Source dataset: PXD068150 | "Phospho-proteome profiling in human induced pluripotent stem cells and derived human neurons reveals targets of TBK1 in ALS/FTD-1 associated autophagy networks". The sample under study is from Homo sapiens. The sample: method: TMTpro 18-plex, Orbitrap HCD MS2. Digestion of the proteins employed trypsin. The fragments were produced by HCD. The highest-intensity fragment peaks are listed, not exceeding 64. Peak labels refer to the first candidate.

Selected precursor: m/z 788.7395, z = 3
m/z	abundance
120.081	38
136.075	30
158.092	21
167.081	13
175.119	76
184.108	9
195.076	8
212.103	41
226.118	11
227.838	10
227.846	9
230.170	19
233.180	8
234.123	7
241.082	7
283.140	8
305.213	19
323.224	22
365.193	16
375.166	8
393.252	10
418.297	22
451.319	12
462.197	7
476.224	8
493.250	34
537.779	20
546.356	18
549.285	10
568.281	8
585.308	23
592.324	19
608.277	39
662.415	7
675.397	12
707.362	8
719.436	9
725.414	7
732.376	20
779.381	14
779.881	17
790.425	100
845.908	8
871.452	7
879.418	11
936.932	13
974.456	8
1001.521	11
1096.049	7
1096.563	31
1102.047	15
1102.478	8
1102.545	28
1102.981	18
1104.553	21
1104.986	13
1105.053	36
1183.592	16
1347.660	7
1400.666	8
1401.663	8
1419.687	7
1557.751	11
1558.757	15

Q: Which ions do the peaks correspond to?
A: imm. F at 120.081; imm. Y at 136.075; y1-NH3 at 158.092; y1 at 175.119; internal PN-CO at 184.108; internal PN at 212.103; internal PQ at 226.118; internal PNA at 283.140; whole tag at 305.213; internal PNY at 375.166; b1 at 418.297; internal PNYS at 462.197; b2 at 546.356; y5-NH3 at 568.281; y5 at 585.308; b3 at 675.397; y6 at 732.376; y13-NH3++ at 779.381; y13-NH3++ 13C at 779.881; b4 at 790.425; y7-NH3 at 871.452; b6 at 1001.521; y9-NH3 at 1096.563; y10-NH3 at 1183.592; y13-NH3 at 1557.751; y13-NH3 13C at 1558.757

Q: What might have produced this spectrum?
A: [TMTpro]-LQEDPNYSPQRFPNAQR [99%]

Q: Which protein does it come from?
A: Large proline-rich protein BAG6 (BAG6, P46379), residues 1110 to 1126.

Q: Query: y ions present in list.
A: y1, y5 and y6.

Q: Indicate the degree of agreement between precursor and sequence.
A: theoretical_mz=788.7387; error=+1.0 ppm.

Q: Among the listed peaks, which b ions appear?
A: b1, b2, b3, b4 and b6.